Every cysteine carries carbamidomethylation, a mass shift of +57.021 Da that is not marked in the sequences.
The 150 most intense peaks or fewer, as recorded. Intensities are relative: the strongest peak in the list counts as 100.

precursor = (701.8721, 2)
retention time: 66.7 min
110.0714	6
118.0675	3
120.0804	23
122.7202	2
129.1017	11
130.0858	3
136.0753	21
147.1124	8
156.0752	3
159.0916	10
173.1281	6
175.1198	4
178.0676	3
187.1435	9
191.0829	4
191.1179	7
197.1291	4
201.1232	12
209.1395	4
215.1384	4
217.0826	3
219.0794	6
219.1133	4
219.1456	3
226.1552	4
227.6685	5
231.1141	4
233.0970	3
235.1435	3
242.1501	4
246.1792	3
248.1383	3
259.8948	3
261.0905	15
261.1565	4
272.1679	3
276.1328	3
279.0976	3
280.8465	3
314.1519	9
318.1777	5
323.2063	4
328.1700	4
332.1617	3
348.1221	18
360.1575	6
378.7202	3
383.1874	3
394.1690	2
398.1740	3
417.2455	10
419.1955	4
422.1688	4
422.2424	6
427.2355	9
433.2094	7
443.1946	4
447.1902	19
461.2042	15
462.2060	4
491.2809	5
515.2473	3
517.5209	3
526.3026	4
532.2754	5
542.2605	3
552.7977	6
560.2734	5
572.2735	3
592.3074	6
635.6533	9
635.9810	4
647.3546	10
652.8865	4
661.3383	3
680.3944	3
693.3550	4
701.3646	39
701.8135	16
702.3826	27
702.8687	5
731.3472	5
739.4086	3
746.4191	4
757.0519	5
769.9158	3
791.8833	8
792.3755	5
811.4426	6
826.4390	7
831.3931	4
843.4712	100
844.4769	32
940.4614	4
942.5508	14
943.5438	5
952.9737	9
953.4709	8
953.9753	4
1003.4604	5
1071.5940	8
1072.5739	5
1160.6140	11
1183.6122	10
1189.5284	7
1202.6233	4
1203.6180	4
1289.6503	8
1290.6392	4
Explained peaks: 147.11 y1, 318.18 y3, 417.25 y4, 647.35 y6, 746.42 y7, 843.47 y8, 422.24 y8^2+, 942.55 y9, 1071.59 y10, 1202.62 y11, 1289.65 y12, 201.12 b2, 332.16 b3, 461.20 b4, 560.27 b5, 129.10 y1-H2O, 130.09 y1-NH3, 826.44 y8-NH3, 314.15 b3-H2O, 443.19 b4-H2O, 542.26 b5-H2O, 173.13 a2, 433.21 a4, 532.28 a5, 693.36 prec-NH3^2+, 328.17 internal-PVM, 348.12 internal-SME, 360.16 internal-MEV, 427.24 internal-VPVM, 447.19 internal-SMEV, 526.30 internal-PVMVV, 462.21 b4 M+1, 844.48 y8 M+1, 1203.62 y11 M+1
Likeliest peptide: ISMEVPVMVVNGK (confidence 99%)
PTMs: none; Formula: C61H107N15O18S2; Calculated mass: 1401.7360 Da; Mass error: -4.5 ppm; Share of listed intensity explained: 45%; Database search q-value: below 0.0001; Protein: Gamma-adducin (ADD3, Q9UEY8); Position in protein: 620-632; Termini: one end was not made by the enzyme; Order not shown by the fragments: M8-V9, N11-G12

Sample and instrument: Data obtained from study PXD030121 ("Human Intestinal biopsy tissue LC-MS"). The biological material was derived from Homo sapiens. The sample: material: colon biopsy tissue; clinical group: severe ulcerative colitis; treatment: none (no infliximab history). Enzyme: trypsin. Mass spectrometer: Orbitrap Exploris 480. Fragmentation method: HCD.